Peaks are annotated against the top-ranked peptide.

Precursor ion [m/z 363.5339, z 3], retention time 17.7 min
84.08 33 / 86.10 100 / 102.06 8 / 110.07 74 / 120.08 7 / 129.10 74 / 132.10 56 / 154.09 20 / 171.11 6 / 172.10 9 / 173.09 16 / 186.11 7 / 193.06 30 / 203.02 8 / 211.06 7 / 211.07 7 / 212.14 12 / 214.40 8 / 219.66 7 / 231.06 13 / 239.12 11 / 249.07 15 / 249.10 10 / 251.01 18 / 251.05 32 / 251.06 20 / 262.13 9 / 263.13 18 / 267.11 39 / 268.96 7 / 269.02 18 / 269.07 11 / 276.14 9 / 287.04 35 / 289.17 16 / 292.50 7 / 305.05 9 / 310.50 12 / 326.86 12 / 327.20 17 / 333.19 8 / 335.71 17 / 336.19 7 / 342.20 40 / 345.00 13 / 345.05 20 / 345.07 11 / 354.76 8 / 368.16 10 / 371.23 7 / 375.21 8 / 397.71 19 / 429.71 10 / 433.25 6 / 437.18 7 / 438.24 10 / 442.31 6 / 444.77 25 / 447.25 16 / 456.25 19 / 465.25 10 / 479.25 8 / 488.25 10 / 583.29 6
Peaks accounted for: 132.10 (y1 +L) | 267.11 (b2 +HE) | 368.16 (b3 +T) | 583.29 (b5 +SK) | 429.71 (b7^2 +M[Oxidation]K) | 479.25 (b8^2 +V) | 442.31 (y4-64) | 249.10 (b2-18) | 437.18 (b4-18) | 239.12 (a2) | 342.20 (parent-64^3) | 375.21 (int. M[Oxidation]KV) | 84.08 (K-17 immonium) | 86.10 (L/I immonium) | 102.06 (E immonium) | 110.07 (H immonium)
Top candidate: HETSKM[Oxidation]KVL
Est. probability: 0.99
Mods: oxidation on M6
Theoretical neutral mass: 1087.5696 Da
Error: +9.4 ppm
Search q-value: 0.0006

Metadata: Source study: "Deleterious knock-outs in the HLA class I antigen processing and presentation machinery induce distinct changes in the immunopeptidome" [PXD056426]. Organism(s): Homo sapiens. Experimental condition: strain: HAP1; material: cultured cells; extract: HLA class I immunopeptides (W6/32 immunoprecipitation). Sample preparation did not include digestion with a protease. Fragmentation was carried out by HCD, with Q Exactive HF as the instrument.